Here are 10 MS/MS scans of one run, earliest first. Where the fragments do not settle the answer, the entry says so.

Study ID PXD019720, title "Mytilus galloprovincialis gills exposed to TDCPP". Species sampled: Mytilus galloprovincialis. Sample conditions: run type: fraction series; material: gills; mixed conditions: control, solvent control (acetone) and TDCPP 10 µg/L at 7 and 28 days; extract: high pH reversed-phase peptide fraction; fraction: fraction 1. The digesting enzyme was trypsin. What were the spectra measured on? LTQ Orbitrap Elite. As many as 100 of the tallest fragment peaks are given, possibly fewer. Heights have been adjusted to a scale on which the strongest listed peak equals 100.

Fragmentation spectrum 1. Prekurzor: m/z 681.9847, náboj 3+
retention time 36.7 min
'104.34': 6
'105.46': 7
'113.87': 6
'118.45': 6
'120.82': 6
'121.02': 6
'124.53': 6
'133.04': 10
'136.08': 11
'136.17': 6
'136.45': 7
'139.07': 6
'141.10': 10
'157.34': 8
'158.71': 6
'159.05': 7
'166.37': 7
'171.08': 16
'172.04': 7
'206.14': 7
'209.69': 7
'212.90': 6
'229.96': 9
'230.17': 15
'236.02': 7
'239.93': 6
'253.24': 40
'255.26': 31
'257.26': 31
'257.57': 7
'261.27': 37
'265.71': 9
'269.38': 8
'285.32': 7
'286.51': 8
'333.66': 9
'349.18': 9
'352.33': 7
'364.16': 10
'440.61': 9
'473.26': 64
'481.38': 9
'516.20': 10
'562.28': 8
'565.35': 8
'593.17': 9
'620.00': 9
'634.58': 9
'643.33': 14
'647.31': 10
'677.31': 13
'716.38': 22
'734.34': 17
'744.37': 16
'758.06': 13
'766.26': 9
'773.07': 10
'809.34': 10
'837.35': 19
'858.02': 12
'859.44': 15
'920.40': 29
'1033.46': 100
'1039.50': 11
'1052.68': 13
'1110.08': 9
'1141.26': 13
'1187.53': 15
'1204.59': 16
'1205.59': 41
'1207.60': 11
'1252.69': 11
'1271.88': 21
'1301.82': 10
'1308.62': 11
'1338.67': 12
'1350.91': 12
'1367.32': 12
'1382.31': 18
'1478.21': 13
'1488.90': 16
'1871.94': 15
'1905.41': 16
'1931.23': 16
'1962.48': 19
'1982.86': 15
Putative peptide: [+229.1629]-AGDP[+15.9949]GTP[+15.9949]GPP[+15.9949]GESGTQGER
Confidence: 0.40
Observed mass: 2042.932 Da
Labelled peaks: intact tag at 230.17 | b3 at 473.26 | b5 at 643.33 | y6 at 647.31 | a6 at 716.38 | y7 at 734.34 | b6 at 744.37 | y9 at 920.40 | y10 at 1033.46 | y12 at 1187.53

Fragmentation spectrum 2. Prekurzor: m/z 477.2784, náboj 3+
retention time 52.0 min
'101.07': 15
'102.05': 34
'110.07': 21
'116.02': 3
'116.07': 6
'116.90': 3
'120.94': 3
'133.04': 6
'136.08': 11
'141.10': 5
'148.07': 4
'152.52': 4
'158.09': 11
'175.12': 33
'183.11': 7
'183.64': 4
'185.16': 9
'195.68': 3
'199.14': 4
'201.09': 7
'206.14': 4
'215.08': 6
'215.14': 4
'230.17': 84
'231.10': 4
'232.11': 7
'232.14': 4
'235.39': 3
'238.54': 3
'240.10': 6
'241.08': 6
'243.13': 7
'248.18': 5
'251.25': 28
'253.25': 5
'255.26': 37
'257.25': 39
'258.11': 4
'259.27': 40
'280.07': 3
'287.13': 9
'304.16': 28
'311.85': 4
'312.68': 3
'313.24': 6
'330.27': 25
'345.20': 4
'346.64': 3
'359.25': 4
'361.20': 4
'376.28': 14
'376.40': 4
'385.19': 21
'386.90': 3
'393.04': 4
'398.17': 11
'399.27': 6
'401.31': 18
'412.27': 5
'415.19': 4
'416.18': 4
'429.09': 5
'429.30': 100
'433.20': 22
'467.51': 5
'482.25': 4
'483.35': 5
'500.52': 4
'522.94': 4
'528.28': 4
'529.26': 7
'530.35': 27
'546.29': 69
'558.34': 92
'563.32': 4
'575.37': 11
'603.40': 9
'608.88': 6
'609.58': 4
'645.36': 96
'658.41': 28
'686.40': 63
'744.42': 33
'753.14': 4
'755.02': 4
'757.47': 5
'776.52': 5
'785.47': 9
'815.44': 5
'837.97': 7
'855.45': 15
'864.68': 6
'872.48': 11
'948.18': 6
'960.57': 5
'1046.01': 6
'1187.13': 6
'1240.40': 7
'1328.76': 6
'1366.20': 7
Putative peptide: K[+229.1629]AEQVVLEER
Confidence: 0.98
Chemical formula: C59[13C]4H109N16[15N]O20 | Calculated mass: 1428.8139 Da | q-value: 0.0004 | Observed mass: 1428.813 Da
Labelled peaks: Q immonium at 101.07 | E immonium at 102.05 | y1-NH3 at 158.09 | y1 at 175.12 | internal-VV at 199.14 | internal-AE at 201.09 | internal-LE-CO at 215.14 | intact tag at 230.17 | internal-EQ-H2O at 240.10 | internal-LE at 243.13 | internal-EQ at 258.11 | y2-NH3 at 287.13 | y2 at 304.16 | a1 at 330.27 | a2 at 401.31 | b2-NH3 at 412.27 | y3-H2O at 415.19 | y3-NH3 at 416.18 | b2 at 429.30 | y3 at 433.20 | y4-H2O at 528.28 | y4-NH3 at 529.26 | a3 at 530.35 | y4 at 546.29 | b3 at 558.34 | y5 at 645.36 | a4 at 658.41 | b4 at 686.40 | y6 at 744.42 | a5 at 757.47 | b5 at 785.47 | y7-NH3 at 855.45 | y7 at 872.48

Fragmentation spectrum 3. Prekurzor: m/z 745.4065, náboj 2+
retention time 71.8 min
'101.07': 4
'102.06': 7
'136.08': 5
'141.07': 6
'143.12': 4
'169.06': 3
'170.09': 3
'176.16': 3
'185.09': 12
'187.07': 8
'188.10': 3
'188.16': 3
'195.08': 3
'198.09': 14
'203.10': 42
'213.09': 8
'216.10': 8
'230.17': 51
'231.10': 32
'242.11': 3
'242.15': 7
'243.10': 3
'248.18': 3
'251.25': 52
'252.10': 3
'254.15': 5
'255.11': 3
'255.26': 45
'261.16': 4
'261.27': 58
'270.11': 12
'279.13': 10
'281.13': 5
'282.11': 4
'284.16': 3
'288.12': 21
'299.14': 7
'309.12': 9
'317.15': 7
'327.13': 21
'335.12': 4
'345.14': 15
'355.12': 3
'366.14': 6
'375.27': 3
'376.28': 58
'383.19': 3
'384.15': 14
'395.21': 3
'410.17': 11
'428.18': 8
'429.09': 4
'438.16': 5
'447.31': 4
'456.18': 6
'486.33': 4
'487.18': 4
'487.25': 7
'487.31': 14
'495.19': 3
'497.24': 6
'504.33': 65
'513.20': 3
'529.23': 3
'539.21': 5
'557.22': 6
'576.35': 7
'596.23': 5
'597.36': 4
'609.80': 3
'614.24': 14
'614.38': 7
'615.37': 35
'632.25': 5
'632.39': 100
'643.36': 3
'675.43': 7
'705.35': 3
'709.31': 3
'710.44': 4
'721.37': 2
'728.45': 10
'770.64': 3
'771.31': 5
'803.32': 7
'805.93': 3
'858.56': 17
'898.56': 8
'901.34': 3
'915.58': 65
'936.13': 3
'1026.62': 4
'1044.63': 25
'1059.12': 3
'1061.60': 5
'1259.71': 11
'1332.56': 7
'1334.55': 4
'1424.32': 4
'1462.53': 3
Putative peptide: TEGGTEGIIQQK[+229.1629]
Confidence: 0.99
Chemical formula: C60[13C]4H109N16[15N]O23 | Calculated mass: 1488.7987 Da | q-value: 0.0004 | Protein: SCO-spondin (MGAL_10B040589, A0A8B6DPQ0) | Observed mass: 1488.798 Da
Labelled peaks: Q immonium at 101.07 | E immonium at 102.06 | internal-EG-H2O at 169.06 | internal-EG at 187.07 | internal-GGT-H2O at 198.09 | a2 at 203.10 | b2-H2O at 213.09 | internal-GGT at 216.10 | intact tag at 230.17 | b2 at 231.10 | internal-IQ at 242.15 | b3-H2O at 270.11 | b3 at 288.12 | a4 at 317.15 | b4-H2O at 327.13 | b4 at 345.14 | y1 at 376.28 | b5-H2O at 428.18 | y2-NH3 at 487.31 | y2 at 504.33 | b6-H2O at 557.22 | b7-H2O at 614.24 | y3-H2O at 614.38 | y3-NH3 at 615.37 | b7 at 632.25 | y3 at 632.39 | y4-NH3 at 728.45 | y5 at 858.56 | y6-NH3 at 898.56 | y6 at 915.58 | y7-H2O at 1026.62 | y7 at 1044.63 | y10 at 1259.71

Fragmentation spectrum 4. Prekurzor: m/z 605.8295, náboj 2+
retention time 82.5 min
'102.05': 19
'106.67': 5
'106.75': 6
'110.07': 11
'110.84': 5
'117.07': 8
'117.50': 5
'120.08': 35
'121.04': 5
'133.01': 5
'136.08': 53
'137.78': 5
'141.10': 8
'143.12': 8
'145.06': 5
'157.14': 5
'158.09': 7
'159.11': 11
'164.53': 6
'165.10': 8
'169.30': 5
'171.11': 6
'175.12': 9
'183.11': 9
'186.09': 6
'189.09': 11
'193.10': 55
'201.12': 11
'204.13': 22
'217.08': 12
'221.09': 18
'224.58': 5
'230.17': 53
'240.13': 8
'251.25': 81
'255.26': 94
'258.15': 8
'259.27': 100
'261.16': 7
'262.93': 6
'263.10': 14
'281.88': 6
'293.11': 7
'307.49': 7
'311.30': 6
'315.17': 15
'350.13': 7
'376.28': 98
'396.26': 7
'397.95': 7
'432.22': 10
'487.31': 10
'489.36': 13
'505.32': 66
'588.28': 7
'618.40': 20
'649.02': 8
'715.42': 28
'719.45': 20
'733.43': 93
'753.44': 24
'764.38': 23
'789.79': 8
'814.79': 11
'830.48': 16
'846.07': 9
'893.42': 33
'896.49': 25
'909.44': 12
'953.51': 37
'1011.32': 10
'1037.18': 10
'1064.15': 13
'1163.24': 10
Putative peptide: SGLGYEVEK[+229.1629]
Confidence: 0.99
Chemical formula: C51[13C]4H88N11[15N]O18 | Calculated mass: 1209.6444 Da | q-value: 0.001 | Observed mass: 1209.644 Da
Labelled peaks: E immonium at 102.05 | a2 at 117.07 | Y immonium at 136.08 | b2 at 145.06 | intact tag at 230.17 | b3-H2O at 240.13 | b3 at 258.15 | b4 at 315.17 | internal-GYE at 350.13 | y1 at 376.28 | y2-H2O at 487.31 | y2 at 505.32 | y4-H2O at 715.42 | y4 at 733.43 | y5 at 896.49 | y6 at 953.51

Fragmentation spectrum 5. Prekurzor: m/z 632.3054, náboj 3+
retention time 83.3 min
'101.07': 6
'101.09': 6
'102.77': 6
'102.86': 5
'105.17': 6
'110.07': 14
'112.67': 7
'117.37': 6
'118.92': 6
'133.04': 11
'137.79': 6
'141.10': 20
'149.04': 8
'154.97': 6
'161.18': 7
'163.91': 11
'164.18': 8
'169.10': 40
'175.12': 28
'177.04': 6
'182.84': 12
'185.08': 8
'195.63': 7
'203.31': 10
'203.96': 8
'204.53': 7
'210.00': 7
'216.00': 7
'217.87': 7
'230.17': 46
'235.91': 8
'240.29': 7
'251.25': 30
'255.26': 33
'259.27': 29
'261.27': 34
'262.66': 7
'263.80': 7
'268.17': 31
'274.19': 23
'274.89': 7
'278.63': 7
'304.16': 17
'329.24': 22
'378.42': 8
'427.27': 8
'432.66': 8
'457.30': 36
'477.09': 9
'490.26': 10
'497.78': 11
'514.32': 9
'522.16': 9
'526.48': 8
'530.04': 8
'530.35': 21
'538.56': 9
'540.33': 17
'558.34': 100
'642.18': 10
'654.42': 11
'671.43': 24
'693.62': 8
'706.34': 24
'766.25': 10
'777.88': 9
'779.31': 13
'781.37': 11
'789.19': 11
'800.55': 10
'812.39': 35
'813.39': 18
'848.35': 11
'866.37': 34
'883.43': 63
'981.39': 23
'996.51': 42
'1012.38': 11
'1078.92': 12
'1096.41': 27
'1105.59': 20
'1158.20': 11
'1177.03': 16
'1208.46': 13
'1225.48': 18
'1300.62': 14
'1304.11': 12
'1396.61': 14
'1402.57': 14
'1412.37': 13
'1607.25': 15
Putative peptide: [+229.1629]-VQTLQN[+0.9840]DC[+57.0215]SESEVR
Confidence: 0.90
Chemical formula: C73[13C]4H128N21[15N]O31S | Calculated mass: 1893.8941 Da | Protein: Rootletin (MGAL_10B000947, A0A8B6DRF6) | Observed mass: 1893.894 Da
Labelled peaks: Q immonium at 101.07 | C(cam) immonium at 133.04 | y1 at 175.12 | intact tag at 230.17 | y2 at 274.19 | b1 at 329.24 | b2 at 457.30 | y4 at 490.26 | a3 at 530.35 | b3-H2O at 540.33 | b3 at 558.34 | b4 at 671.43 | y6 at 706.34 | y7-H2O at 848.35 | y7 at 866.37 | y8 at 981.39 | y9 at 1096.41

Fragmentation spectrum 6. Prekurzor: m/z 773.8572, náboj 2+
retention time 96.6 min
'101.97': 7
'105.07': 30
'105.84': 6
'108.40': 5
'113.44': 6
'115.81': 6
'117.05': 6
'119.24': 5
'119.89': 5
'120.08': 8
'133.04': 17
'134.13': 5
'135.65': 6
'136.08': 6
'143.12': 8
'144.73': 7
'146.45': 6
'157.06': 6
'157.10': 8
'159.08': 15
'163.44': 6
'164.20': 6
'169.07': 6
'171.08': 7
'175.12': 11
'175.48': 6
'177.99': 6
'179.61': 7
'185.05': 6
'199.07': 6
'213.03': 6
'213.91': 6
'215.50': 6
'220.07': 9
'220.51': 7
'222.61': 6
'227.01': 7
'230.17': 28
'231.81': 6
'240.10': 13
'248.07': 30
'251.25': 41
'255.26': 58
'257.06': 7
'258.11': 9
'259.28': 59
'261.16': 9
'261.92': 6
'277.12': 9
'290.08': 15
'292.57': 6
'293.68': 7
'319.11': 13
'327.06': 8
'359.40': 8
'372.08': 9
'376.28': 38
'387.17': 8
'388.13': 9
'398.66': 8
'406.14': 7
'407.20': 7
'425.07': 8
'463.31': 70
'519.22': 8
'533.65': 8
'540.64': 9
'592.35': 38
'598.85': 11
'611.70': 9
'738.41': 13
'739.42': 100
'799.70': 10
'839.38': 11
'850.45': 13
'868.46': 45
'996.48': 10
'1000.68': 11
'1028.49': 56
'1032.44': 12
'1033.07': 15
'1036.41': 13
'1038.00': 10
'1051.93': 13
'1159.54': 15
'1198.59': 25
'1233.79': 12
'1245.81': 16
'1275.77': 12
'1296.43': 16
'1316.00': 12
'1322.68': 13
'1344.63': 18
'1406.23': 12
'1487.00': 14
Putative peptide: SC[+57.0215]TGLC[+57.0215]EFESK[+229.1629]
Confidence: 0.99
Chemical formula: C61[13C]4H104N15[15N]O23S2 | Calculated mass: 1545.7006 Da | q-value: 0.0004 | Observed mass: 1545.700 Da
Labelled peaks: F immonium at 120.08 | C(cam) immonium at 133.04 | a2 at 220.07 | intact tag at 230.17 | b2 at 248.07 | internal-C[+57.0215]TG at 319.11 | y1 at 376.28 | b4-H2O at 388.13 | b4 at 406.14 | y2 at 463.31 | y3 at 592.35 | y4 at 739.42 | y5-H2O at 850.45 | y5 at 868.46 | y6 at 1028.49 | y8 at 1198.59

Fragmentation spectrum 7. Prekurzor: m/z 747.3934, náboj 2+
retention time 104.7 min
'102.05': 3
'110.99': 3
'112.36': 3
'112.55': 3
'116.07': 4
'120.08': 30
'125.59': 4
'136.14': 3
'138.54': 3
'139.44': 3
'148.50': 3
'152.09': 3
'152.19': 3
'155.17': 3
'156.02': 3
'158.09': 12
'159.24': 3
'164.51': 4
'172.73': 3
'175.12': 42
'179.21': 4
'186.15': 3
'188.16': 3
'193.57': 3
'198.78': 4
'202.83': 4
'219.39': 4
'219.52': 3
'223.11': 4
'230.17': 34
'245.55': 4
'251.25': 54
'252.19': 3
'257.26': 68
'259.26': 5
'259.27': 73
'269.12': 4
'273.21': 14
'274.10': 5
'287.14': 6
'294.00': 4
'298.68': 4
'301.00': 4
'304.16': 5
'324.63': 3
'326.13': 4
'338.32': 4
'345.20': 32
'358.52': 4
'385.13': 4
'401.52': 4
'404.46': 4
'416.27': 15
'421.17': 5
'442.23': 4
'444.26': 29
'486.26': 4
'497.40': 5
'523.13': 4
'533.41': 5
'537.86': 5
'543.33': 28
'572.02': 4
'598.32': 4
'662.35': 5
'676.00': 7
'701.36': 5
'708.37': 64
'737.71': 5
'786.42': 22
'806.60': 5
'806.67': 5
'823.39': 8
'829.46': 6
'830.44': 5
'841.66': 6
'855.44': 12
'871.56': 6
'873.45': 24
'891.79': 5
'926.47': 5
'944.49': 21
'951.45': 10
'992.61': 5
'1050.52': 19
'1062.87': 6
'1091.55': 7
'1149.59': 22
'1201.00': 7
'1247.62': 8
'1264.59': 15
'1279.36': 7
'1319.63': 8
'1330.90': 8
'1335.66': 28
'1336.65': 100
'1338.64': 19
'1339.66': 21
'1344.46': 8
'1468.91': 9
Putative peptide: [+229.1629]-DVVQN[+0.9840]SAFVER
Confidence: 0.99
Chemical formula: C62[13C]4H105N16[15N]O22 | Calculated mass: 1492.7725 Da | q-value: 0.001 | Observed mass: 1492.772 Da
Labelled peaks: E immonium at 102.05 | F immonium at 120.08 | y1-NH3 at 158.09 | y1 at 175.12 | intact tag at 230.17 | internal-N[+0.9840]SA at 274.10 | y2-NH3 at 287.14 | y2 at 304.16 | b1 at 345.20 | a2 at 416.27 | internal-N[+0.9840]SAF at 421.17 | internal-VVQN[+0.9840] at 442.23 | b2 at 444.26 | b3 at 543.33 | y6 at 708.37 | b5 at 786.42 | y7 at 823.39 | b6-H2O at 855.44 | b6 at 873.45 | b7-H2O at 926.47 | b7 at 944.49 | y8 at 951.45 | y9 at 1050.52 | b8 at 1091.55 | y10 at 1149.59

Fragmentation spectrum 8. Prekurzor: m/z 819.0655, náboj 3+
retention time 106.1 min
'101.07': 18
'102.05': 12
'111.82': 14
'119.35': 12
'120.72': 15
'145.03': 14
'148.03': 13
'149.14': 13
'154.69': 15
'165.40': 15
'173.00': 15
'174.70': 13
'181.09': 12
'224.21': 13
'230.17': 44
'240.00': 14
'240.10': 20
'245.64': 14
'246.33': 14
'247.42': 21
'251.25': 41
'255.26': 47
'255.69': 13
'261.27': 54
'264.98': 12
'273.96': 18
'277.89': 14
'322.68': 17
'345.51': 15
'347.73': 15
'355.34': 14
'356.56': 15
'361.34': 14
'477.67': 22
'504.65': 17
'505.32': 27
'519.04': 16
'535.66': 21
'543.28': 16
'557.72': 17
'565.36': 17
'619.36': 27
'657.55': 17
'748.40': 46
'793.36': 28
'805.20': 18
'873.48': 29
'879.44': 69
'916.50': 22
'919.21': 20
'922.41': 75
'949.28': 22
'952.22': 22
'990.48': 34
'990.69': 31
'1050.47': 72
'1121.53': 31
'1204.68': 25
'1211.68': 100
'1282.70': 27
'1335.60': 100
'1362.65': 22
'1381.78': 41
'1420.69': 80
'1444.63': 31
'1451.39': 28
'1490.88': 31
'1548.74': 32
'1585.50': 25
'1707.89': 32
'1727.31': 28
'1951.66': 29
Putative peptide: VRYEMNEQVEGLQMENEK[+229.1629]
Confidence: 0.90
Chemical formula: C100[13C]4H168N27[15N]O36S2 | Calculated mass: 2454.1722 Da | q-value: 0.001 | Protein: Rootletin (MGAL_10B030738, A0A8B6DTX0) | Observed mass: 2454.175 Da
Labelled peaks: Q immonium at 101.07 | E immonium at 102.05 | intact tag at 230.17 | y2 at 505.32 | y3 at 619.36 | y4 at 748.40 | b6 at 793.36 | y5 at 879.44 | b7 at 922.41 | y6-NH3 at 990.48 | b8 at 1050.47 | b11 at 1335.60

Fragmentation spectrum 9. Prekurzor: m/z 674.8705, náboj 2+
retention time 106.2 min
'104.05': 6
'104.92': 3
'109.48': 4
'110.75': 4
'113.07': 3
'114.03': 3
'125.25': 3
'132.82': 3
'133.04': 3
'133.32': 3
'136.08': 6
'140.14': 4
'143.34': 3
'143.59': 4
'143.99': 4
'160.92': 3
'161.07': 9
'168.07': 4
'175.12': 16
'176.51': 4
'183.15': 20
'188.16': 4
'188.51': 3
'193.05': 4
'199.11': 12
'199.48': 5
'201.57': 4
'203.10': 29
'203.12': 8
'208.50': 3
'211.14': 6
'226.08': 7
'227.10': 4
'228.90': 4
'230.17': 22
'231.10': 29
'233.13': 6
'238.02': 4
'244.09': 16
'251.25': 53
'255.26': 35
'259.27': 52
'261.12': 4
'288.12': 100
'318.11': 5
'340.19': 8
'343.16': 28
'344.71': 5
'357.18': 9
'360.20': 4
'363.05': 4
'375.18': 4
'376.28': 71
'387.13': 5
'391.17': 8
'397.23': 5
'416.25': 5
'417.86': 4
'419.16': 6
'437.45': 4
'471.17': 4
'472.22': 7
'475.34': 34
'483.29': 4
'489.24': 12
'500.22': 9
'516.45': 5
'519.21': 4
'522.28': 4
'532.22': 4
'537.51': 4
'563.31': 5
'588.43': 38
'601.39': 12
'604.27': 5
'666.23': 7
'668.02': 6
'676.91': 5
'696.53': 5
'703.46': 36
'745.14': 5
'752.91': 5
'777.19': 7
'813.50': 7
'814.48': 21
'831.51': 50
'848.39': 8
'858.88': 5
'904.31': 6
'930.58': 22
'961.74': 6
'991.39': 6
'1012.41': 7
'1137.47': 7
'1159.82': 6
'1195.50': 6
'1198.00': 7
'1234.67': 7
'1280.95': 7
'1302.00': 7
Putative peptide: TEGMVQDLVK[+229.1629]
Confidence: 0.99
Chemical formula: C55[13C]4H102N13[15N]O19S | Calculated mass: 1347.7271 Da | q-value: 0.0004 | Observed mass: 1347.726 Da
Labelled peaks: M immonium at 104.05 | a2 at 203.10 | intact tag at 230.17 | b2 at 231.10 | internal-QD at 244.09 | b3 at 288.12 | internal-EGM at 318.11 | internal-VQD at 343.16 | internal-QDL at 357.18 | y1 at 376.28 | a4 at 391.17 | b4 at 419.16 | y2 at 475.34 | b5-H2O at 500.22 | y3 at 588.43 | y4 at 703.46 | y5-H2O at 813.50 | y5-NH3 at 814.48 | y5 at 831.51 | y6 at 930.58

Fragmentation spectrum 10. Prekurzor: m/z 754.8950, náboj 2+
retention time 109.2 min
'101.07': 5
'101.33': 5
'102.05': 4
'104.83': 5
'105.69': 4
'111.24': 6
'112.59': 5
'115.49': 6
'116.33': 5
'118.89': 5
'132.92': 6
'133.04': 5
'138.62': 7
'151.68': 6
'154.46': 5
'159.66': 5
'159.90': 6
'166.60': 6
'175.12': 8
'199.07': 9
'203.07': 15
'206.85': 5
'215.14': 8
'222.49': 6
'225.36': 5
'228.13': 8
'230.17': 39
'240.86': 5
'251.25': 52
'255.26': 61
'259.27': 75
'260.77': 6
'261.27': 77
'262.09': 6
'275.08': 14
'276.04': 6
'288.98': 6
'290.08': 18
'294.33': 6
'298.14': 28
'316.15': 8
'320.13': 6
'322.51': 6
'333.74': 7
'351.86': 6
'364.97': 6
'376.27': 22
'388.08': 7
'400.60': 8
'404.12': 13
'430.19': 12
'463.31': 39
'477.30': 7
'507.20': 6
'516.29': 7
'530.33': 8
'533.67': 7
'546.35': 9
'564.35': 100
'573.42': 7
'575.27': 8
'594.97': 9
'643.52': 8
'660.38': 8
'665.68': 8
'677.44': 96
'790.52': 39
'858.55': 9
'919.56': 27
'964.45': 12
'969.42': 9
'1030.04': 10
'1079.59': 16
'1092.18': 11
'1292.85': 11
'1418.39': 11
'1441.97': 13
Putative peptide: DSLNC[+57.0215]EIITSK[+229.1629]
Confidence: 0.99
Chemical formula: C60[13C]4H110N15[15N]O23S | Calculated mass: 1507.7755 Da | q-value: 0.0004 | Protein: Adenylyl cyclase-associated protein (MGAL_10B040903, A0A8B6D2D4) | Observed mass: 1507.775 Da
Labelled peaks: E immonium at 102.05 | C(cam) immonium at 133.04 | b2 at 203.07 | intact tag at 230.17 | b3-H2O at 298.14 | b3 at 316.15 | y1 at 376.27 | internal-NC[+57.0215]E at 404.12 | b4 at 430.19 | y2 at 463.31 | y3-H2O at 546.35 | y3 at 564.35 | y4 at 677.44 | y5 at 790.52 | y6 at 919.56 | y7 at 1079.59